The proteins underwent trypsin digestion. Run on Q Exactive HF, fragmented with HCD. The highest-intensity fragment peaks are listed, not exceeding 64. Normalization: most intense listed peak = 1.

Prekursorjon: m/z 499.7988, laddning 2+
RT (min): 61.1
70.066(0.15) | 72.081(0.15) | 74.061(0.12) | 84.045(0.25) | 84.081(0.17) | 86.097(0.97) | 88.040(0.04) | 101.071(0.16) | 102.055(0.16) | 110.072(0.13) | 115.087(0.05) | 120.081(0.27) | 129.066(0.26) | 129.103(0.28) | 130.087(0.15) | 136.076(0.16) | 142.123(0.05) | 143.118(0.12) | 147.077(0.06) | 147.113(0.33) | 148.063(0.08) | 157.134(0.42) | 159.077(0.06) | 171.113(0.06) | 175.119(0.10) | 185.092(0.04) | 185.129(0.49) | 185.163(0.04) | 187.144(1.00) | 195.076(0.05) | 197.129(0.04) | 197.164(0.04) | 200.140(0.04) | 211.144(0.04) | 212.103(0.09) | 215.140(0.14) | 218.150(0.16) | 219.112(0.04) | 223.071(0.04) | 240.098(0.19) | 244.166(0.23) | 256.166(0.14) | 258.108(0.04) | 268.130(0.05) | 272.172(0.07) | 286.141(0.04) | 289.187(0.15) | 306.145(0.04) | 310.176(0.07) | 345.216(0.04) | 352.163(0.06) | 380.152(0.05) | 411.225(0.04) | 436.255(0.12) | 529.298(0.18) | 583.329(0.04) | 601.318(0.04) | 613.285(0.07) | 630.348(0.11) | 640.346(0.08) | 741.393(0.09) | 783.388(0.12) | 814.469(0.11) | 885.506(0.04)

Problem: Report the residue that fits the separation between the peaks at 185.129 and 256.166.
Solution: The residue mass of alanine (A) is 71.037, which matches the gap of 71.037.

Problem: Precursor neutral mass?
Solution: 997.583 Da, calculated as (m/z − 1.00728) × 2.

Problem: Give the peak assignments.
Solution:
70.066,P immonium
74.061,T immonium
84.081,K-NH3 immonium
86.097,L/I immonium
129.103,y1-H2O
130.087,y1-NH3
147.113,y1
157.134,a2
185.129,b2
244.166,y2
256.166,b3
268.130,internal TPS-H2O
286.141,internal TPS
345.216,y3
529.298,y5
630.348,y6
814.469,y8
885.506,y9

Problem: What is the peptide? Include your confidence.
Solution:
1) LAALTPSTPK (confidence 99%)

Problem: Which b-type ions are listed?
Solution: b2 and b3.